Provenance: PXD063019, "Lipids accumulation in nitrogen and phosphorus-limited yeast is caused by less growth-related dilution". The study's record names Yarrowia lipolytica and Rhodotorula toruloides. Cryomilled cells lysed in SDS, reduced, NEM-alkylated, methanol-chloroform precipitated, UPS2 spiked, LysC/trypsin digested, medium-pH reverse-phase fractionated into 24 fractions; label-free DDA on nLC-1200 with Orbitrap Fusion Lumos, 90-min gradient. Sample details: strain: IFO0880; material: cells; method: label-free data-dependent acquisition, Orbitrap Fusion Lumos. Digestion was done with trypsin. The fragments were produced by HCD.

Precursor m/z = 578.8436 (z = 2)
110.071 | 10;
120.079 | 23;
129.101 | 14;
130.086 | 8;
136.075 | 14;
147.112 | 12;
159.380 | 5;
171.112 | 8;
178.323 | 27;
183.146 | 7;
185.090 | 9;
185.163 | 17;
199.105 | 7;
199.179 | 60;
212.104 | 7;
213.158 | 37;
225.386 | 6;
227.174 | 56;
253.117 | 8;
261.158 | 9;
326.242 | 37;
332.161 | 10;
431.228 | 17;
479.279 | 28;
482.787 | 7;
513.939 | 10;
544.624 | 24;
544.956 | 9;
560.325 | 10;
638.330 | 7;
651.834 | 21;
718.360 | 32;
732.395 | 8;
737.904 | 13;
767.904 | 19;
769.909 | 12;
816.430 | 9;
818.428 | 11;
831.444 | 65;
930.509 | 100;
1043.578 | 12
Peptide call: LLVLEEELAK
Certainty: 99%
PTMs: none
Monoisotopic mass: 1155.6751 Da
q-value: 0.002
Neutral mass: 1155.673 Da
Residues whose order the peaks leave open: E5-A9
Interpreted peaks:
110.071 | 10 ?;
120.079 | 23 ?;
129.101 | 14 y1-H2O;
130.086 | 8 y1-NH3;
136.075 | 14 ?;
147.112 | 12 y1;
159.380 | 5 ?;
171.112 | 8 ?;
178.323 | 27 ?;
183.146 | 7 ?;
185.090 | 9 ?;
185.163 | 17 internal LV-CO;
199.105 | 7 ?;
199.179 | 60 a2;
212.104 | 7 ?;
213.158 | 37 internal LV;
225.386 | 6 ?;
227.174 | 56 b2;
253.117 | 8 ?;
261.158 | 9 ?;
326.242 | 37 b3;
332.161 | 10 ?;
431.228 | 17 ?;
479.279 | 28 ?;
482.787 | 7 ?;
513.939 | 10 ?;
544.624 | 24 ?;
544.956 | 9 ?;
560.325 | 10 ?;
638.330 | 7 ?;
651.834 | 21 ?;
718.360 | 32 y6;
732.395 | 8 ?;
737.904 | 13 ?;
767.904 | 19 ?;
769.909 | 12 ?;
816.430 | 9 ?;
818.428 | 11 ?;
831.444 | 65 y7;
930.509 | 100 y8;
1043.578 | 12 ?